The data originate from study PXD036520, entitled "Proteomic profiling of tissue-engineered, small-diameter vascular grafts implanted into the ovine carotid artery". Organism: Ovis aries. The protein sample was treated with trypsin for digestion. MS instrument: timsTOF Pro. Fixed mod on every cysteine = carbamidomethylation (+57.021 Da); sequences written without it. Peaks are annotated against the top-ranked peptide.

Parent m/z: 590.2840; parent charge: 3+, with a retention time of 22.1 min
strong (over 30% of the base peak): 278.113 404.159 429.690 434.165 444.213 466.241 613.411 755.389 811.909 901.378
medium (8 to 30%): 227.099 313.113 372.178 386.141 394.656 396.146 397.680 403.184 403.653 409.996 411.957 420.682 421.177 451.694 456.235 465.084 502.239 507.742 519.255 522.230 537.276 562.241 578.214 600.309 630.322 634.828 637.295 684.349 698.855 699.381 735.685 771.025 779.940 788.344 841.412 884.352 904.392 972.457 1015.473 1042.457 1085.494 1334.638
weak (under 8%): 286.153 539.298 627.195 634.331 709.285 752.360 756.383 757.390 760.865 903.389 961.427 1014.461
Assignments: no assignments
Proposed peptides: no confident match
Observed mass: 1767.830 Da